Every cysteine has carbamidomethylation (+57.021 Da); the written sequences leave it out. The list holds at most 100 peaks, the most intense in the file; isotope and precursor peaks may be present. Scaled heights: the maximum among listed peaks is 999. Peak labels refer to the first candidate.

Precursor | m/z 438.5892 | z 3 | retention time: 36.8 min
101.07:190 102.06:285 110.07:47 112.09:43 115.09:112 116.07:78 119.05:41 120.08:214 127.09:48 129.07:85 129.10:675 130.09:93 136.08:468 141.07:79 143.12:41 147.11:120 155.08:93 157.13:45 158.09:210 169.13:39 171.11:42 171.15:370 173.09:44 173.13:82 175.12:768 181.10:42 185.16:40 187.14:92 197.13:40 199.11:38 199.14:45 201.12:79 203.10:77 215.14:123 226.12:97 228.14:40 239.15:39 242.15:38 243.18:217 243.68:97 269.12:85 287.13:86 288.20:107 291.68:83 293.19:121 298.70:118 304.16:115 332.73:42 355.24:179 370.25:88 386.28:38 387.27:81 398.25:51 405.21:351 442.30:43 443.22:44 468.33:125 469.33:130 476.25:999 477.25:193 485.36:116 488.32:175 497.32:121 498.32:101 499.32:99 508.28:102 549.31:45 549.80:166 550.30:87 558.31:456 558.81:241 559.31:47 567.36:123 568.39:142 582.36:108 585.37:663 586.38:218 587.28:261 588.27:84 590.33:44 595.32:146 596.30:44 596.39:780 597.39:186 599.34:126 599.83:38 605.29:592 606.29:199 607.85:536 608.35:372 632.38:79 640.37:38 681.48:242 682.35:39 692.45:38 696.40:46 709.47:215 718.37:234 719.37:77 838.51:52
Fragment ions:
- 101.07: Q immonium
- 102.06: E immonium
- 112.09: R-NH3 immonium
- 155.08: int. AT-H2O
- 158.09: y1-NH3
- 171.15: a2
- 173.09: int. AT
- 175.12: y1
- 199.14: b2
- 242.15: int. LQ
- 287.13: y2-NH3
- 298.70: b5^2+
- 304.16: y2
- 355.24: b3
- 398.25: int. RLQ
- 405.21: y3
- 468.33: b4
- 476.25: y4
- 477.25: y4 isotope
- 497.32: int. VRLQ
- 549.31: y9-H2O^2+
- 549.80: y9-NH3^2+
- 550.30: y9-NH3^2+ isotope
- 558.31: y9^2+
- 558.81: y9^2+ isotope
- 559.31: y9^2+ 2nd isotope
- 568.39: a5
- 587.28: y5-H2O
- 596.39: b5
- 597.39: b5 isotope
- 599.34: y10-NH3^2+
- 599.83: y10-NH3^2+ isotope
- 605.29: y5
- 606.29: y5 isotope
- 607.85: y10^2+
- 608.35: y10^2+ isotope
- 681.48: a6
- 692.45: b6-NH3
- 709.47: b6
- 718.37: y6
- 838.51: b7
Sequence: VVRLQLEATER 99%
Modifications: none; Molecular formula: C56H100N18O18; Source protein: Plectin (PLEC, Q15149); Measured neutral mass: 1312.746 Da; Stretches of unproven order: none
Probably co-isolated: NKEAIYSGYIR [z=3] - y2 288.20, b4 443.22, y4 508.28, y5 595.32, b6 719.37

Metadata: Biological source: Homo sapiens. Sample conditions: material: peripheral blood mononuclear cells; treatment: inflammatory stimulation plus dexamethasone; extract: nuclear proteins; method: Q Exactive LC-MS/MS. The digestion used trypsin. Precursors were fragmented using HCD.